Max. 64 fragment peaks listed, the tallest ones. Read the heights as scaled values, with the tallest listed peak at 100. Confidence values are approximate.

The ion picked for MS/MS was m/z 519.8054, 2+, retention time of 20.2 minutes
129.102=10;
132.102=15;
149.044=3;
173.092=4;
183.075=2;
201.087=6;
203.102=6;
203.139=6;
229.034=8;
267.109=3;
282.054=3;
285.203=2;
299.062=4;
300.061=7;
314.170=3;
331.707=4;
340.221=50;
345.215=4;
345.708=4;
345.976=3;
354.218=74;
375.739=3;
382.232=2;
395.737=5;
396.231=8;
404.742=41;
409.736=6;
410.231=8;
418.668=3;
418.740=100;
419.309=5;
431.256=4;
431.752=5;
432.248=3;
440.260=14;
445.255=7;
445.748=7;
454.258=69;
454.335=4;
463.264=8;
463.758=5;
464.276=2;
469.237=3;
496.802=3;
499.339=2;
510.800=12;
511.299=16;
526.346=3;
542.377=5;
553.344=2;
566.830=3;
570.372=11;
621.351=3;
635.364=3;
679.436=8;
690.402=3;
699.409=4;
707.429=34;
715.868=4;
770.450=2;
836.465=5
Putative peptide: KRITAHEAL
Posterior probability: 0.99
Alternative assignments: -
Mods: none | Calculated mass: 1037.5982 Da | Precursor mass error: -1.9 ppm | Backbone bonds with an ion: 6 of 8 | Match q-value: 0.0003 | Source protein: Calcium/calmodulin-dependent protein kinase type II subunit beta (CAMK2B, Q13554) | Position in protein: 259-267 | Taxon: Homo sapiens | Precursor neutral mass: 1037.596 Da
Annotated peaks: 132.102 y1, 173.092 TA internal, 183.075 EA-H2O internal, 201.087 EA internal, 203.139 y2, 267.109 HE internal, 285.203 b2, 314.170 y3-H2O, 345.215 b6-H2O²⁺, 345.708 b6-NH3²⁺, 354.218 b6²⁺, 409.736 b7-H2O²⁺, 418.740 b7²⁺, 445.255 b8-H2O²⁺, 445.748 b8-NH3²⁺, 454.258 b8²⁺, 469.237 y4, 499.339 b4, 510.800 precursor-H2O²⁺, 511.299 precursor-H2O²⁺+i, 542.377 a5, 553.344 b5-NH3, 570.372 b5, 679.436 a6, 690.402 b6-NH3, 707.429 b6, 836.465 b7

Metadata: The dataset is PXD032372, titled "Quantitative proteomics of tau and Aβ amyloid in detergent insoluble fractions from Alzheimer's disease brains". Sampled organism(s): Homo sapiens. Conditions of this sample: material: frontal cortex; clinical group: Alzheimer's disease. The digesting enzyme was Lys-N. Acquired on Orbitrap Eclipse with HCD.